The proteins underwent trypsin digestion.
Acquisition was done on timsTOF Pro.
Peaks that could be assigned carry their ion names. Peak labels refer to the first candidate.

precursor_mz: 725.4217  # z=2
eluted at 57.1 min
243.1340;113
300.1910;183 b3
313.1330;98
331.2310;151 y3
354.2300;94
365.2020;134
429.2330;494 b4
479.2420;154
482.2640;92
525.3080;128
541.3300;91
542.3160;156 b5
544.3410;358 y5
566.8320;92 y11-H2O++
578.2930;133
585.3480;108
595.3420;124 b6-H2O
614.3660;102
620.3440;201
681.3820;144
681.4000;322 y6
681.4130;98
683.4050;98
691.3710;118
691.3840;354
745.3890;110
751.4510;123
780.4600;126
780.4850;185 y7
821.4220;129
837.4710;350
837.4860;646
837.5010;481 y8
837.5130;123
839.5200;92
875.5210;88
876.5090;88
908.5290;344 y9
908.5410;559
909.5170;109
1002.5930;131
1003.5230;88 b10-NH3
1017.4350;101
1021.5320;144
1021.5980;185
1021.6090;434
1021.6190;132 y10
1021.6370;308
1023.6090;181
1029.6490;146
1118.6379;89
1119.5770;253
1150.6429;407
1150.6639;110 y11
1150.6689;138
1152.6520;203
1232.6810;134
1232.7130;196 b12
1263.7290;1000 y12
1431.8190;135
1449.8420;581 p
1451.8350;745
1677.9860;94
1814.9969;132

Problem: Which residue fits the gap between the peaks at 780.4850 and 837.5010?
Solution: Spacing 57.0160 -> glycine (G), residue mass 57.0215.

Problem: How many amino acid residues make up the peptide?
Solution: Its length is 14 residues.

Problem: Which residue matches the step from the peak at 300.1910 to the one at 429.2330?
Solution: The gap is 129.0420, which matches glutamate (E), residue mass 129.0426.

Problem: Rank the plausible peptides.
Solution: SVLEIAGVHNVLAK (prob. 99%)

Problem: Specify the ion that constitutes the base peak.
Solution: You are looking at y12 at m/z 1263.7290, which corresponds to the last 12 residues (LEIAGVHNVLAK), charge 1+.